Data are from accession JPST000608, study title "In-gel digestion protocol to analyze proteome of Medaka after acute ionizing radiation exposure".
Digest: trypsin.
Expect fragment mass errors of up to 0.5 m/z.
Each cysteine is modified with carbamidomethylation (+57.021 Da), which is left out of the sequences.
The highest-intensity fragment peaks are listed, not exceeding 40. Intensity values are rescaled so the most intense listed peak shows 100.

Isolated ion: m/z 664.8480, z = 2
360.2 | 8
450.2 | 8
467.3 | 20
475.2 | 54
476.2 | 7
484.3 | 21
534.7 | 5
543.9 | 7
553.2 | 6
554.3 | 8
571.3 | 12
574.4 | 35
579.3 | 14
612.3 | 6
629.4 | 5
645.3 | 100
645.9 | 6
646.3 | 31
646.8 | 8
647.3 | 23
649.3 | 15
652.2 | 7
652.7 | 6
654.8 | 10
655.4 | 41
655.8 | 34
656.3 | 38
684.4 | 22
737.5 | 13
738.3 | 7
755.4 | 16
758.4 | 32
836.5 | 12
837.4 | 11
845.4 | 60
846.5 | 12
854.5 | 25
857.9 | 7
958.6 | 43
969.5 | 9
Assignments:
| m/z | ion |
|---|---|
| 360.2 | y3 +NAR |
| 475.2 | y4 +D |
| 574.4 | y5 +V |
| 645.3 | y6 +A |
| 758.4 | y7 +I |
| 845.4 | y8 +S |
| 958.6 | y9 +L |
| 543.9 | y10++ +Q |
| 579.3 | y11++ +A |
| 484.3 | b5 |
| 571.3 | b6 +S |
| 684.4 | b7 +I |
| 755.4 | b8 +A |
| 854.5 | b9 +V |
| 969.5 | b10 +D |
| 467.3 | b5-NH3 |
| 553.2 | b6-H2O |
| 554.3 | b6-NH3 |
| 737.5 | b8-H2O |
| 836.5 | b9-H2O |
| 655.4 | parent-H2O++ |
| 476.2 | y4 13C |
| 846.5 | y8 13C |
Hits: {"GNAQLSIAVDNAR": 0.99}
Calculated mass: 1327.6844 Da
Cleavages seen: 9 of 12
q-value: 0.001
Order taken from the database: G1-N2, N11-R13